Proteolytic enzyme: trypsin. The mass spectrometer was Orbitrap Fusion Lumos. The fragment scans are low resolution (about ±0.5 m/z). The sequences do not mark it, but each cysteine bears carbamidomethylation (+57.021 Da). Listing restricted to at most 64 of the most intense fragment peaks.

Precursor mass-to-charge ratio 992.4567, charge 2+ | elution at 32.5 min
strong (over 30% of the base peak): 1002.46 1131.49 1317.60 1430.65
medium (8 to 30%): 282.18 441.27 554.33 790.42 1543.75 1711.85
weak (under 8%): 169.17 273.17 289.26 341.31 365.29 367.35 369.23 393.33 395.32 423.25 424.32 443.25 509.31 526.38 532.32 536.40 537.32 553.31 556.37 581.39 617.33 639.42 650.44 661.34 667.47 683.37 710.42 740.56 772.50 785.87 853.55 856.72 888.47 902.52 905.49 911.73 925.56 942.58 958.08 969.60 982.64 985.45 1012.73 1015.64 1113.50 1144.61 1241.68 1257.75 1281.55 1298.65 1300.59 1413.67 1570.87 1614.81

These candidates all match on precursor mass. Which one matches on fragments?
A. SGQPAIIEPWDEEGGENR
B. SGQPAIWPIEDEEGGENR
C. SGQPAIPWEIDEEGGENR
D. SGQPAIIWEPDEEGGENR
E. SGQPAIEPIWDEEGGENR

Choice D (SGQPAIIWEPDEEGGENR). Matched ions (b and y): 16 for A, 15 for B, 16 for C, 20 for D and 15 for E.

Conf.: confident
Explained peaks: 273.17 [b3]; 289.26 [y2]; 423.25 [b5-H2O]; 424.32 [b5-NH3]; 441.27 [b5]; 526.38 [a6]; 532.32 [y5]; 536.40 [b6-H2O]; 554.33 [b6]; 639.42 [a7]; 650.44 [b7-NH3]; 661.34 [y6]; 667.47 [b7]; 790.42 [y7]; 853.55 [b8]; 888.47 [y8-NH3]; 905.49 [y8]; 982.64 [b9]; 985.45 [y9-NH3]; 1002.46 [y9]; 1113.50 [y10-H2O]; 1131.49 [y10]; 1300.59 [y11-NH3]; 1317.60 [y11]; 1413.67 [y12-NH3]; 1430.65 [y12]; 1543.75 [y13]; 1614.81 [y14]; 1711.85 [y15]